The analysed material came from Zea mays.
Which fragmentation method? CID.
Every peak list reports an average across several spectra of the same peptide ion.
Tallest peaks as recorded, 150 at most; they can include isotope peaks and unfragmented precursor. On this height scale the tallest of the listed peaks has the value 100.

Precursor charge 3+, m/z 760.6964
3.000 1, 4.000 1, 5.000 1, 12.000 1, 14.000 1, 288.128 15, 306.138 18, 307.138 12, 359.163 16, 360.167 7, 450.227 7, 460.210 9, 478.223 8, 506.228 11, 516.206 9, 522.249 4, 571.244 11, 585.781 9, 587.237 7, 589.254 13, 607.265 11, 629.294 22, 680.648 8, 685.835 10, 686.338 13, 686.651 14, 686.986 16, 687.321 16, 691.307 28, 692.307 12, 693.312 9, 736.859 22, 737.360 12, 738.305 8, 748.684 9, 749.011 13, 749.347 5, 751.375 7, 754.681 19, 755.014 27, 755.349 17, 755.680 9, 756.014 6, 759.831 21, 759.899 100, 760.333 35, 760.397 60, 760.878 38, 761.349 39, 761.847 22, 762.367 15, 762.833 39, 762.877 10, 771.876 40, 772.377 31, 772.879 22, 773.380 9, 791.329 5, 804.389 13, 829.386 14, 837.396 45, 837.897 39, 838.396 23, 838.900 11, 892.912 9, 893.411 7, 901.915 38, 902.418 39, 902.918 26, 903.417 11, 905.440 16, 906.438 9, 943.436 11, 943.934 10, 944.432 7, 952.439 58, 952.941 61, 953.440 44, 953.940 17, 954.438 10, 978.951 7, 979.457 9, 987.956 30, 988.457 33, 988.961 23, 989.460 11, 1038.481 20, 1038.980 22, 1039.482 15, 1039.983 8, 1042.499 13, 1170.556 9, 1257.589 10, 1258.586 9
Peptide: GFTATEMATLSGAHTIGQAQC[+57.0215]K, probability 99%
PTMs: carbamidomethylation on C21
Calculated mass: 2279.0675 Da
Share of listed intensity explained: 66%
Stretches of unproven order: G1-F2, A8-T9, G12-A13, G17-Q18, A19-K22
Explained peaks: 288.128 = b3-H2O; 306.138 = b3; 359.163 = b4-H2O; 360.167 = b4-H2O 13C; 450.227 = a5; 460.210 = b5-H2O; 478.223 = b5; 506.228 = y4; 585.781 = y11(2+); 589.254 = b6-H2O; 607.265 = b6; 629.294 = y12(2+); 685.835 = y13(2+); 686.338 = y13(2+) 13C; 691.307 = y6; 692.307 = y6 13C; 693.312 = y6 13C2; 738.305 = b7; 754.681 = prec-H2O(3+); 755.014 = prec-H2O(3+) 13C; 755.349 = prec-H2O(3+) 13C2; 755.680 = prec-H2O(3+) 13C3; 771.876 = y15(2+); 772.377 = y15(2+) 13C; 772.879 = y15(2+) 13C2; 773.380 = y15(2+) 13C3; 791.329 = b8-H2O; 804.389 = y7; 837.396 = y16(2+); 837.897 = y16(2+) 13C; 838.396 = y16(2+) 13C2; 838.900 = y16(2+) 13C3; 892.912 = y17-H2O(2+); 893.411 = y17-H2O(2+) 13C; 901.915 = y17(2+); 902.418 = y17(2+) 13C; 902.918 = y17(2+) 13C2; 903.417 = y17(2+) 13C3; 905.440 = y8; 906.438 = y8 13C; 943.436 = y18-H2O(2+); 943.934 = y18-H2O(2+) 13C; 944.432 = y18-H2O(2+) 13C2; 952.439 = y18(2+); 952.941 = y18(2+) 13C; 953.440 = y18(2+) 13C2; 953.940 = y18(2+) 13C3; 978.951 = b20-NH3(2+); 979.457 = y19-NH3(2+); 987.956 = y19(2+); 988.457 = y19(2+) 13C; 988.961 = y19(2+) 13C2; 989.460 = y19(2+) 13C3; 1038.481 = y20(2+); 1038.980 = y20(2+) 13C; 1039.482 = y20(2+) 13C2; 1039.983 = y20(2+) 13C3; 1042.499 = y9; 1170.556 = y11; 1257.589 = y12; 1258.586 = y12 13C